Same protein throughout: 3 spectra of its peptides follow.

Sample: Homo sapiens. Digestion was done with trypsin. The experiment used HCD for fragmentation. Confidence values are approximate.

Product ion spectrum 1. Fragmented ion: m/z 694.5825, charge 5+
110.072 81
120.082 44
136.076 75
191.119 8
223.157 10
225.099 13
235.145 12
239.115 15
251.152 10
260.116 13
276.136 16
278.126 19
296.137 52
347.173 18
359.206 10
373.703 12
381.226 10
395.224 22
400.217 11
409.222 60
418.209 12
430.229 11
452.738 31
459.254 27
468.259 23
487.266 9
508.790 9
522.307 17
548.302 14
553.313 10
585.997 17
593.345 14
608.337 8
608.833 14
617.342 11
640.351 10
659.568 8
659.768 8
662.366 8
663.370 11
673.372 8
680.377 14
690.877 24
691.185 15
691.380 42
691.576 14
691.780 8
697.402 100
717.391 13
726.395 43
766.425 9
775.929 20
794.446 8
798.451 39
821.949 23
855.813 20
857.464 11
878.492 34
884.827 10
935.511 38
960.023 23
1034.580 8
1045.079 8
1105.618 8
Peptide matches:
  ASHILASHSPQRPLFLYVAFQAVHTPLQSPR: 0.99
Annotation: 110.072: immonium H | 120.082: immonium F | 136.076: immonium Y | 223.157: int. HI-CO | 225.099: int. SH | 239.115: int. HT | 251.152: int. HI | 276.136: int. FQ | 278.126: b3-H2O | 296.137: b3 | 347.173: int. AFQ | 359.206: y3 | 381.226: a4 | 400.217: b8-H2O^2+ | 409.222: b4 | 418.209: int. AFQA | 452.738: b9^2+ | 459.254: y8-H2O^2+ | 468.259: y8^2+ | 487.266: y4 | 508.790: y9-H2O^2+ | 522.307: b5 | 548.302: b15^3+ | 553.313: y10^2+ | 585.997: b16^3+ | 593.345: b6 | 608.337: y11-H2O^2+ | 608.833: y11-NH3^2+ | 617.342: y11^2+ | 640.351: b17^3+ | 662.366: b7-H2O | 673.372: b18^3+ | 680.377: b7 | 690.877: y12^2+ | 697.402: y6 | 717.391: y13-H2O^2+ | 726.395: y13^2+ | 775.929: y14^2+ | 798.451: y7 | 821.949: b15^2+ | 855.813: y22^3+ | 857.464: y15^2+ | 878.492: b16^2+ | 884.827: y23^3+ | 935.511: y8 | 960.023: b17^2+ | 1034.580: y9 | 1045.079: b19^2+ | 1105.618: y10

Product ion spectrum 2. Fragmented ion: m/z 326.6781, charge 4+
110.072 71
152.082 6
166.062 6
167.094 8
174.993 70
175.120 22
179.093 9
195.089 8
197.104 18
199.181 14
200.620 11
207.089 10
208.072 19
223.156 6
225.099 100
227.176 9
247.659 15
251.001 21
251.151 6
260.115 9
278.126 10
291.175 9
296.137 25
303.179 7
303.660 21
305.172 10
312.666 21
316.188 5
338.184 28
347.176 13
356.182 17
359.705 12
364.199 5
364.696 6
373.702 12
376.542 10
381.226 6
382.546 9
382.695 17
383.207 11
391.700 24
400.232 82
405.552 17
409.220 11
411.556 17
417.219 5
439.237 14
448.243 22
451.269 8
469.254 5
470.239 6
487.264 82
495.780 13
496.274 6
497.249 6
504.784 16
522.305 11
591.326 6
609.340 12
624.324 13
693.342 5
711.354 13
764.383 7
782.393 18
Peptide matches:
  ASHILASHSPQR: 0.99
Annotation: 110.072: immonium H | 175.120: y1 | 197.104: int. SH-CO | 199.181: int. IL-CO | 200.620: y3^2+ | 207.089: int. SH-H2O | 223.156: int. HI-CO | 225.099: int. SH | 227.176: int. IL | 251.151: int. HI | 278.126: b3-H2O | 296.137: b3 | 303.179: y2 | 303.660: y5-H2O^2+ | 312.666: y5^2+ | 338.184: int. SHI | 347.176: y6-H2O^2+ | 356.182: y6^2+ | 381.226: a4 | 382.546: y10^3+ | 382.695: y7-H2O^2+ | 383.207: y3-NH3 | 391.700: y7^2+ | 400.232: y3 | 409.220: b4 | 411.556: y11^3+ | 439.237: y8-H2O^2+ | 448.243: y8^2+ | 451.269: int. SHIL | 469.254: y4-H2O | 470.239: y4-NH3 | 487.264: y4 | 495.780: y9-H2O^2+ | 496.274: y9-NH3^2+ | 504.784: y9^2+ | 522.305: b5 | 624.324: y5 | 693.342: y6-H2O | 711.354: y6 | 764.383: y7-H2O | 782.393: y7

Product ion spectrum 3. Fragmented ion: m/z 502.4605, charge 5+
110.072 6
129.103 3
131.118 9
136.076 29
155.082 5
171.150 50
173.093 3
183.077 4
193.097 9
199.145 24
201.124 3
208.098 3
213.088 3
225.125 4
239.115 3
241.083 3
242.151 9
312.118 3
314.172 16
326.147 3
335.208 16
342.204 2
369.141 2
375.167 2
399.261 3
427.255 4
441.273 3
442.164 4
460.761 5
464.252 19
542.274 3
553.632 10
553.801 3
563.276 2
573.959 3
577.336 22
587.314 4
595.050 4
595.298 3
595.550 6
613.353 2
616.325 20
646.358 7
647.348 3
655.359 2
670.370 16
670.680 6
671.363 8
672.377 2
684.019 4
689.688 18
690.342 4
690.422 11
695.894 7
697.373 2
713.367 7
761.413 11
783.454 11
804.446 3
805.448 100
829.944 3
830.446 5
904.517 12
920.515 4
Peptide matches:
  LQEAGYSTHMVGKWHLGFYRK: 0.99
Annotation: 110.072: immonium H | 129.103: y1-H2O | 136.076: immonium Y | 225.125: b2-NH3 | 242.151: b2 | 326.147: int. STH | 460.761: y7^2+ | 553.632: y13^3+ | 553.801: y8^2+ | 587.314: y14^3+ | 613.353: y4 | 616.325: y15^3+ | 646.358: y10^2+ | 670.370: y5 | 670.680: y16^3+ | 689.688: y17^3+ | 695.894: y11^2+ | 713.367: y18^3+ | 761.413: y12^2+ | 783.454: y6 | 829.944: y13^2+ | 830.446: y13^2+ iso1 | 920.515: y7

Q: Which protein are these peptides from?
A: Arylsulfatase I (ARSI, Q5FYB1).

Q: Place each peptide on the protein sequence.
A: LQEAGYSTHMVGKWHLGFYRK (135-155), ASHILASHSPQR (216-227), ASHILASHSPQRPLFLYVAFQAVHTPLQSPR (216-246).

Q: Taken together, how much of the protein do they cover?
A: Residue count: 52 covered of 569 total (9%).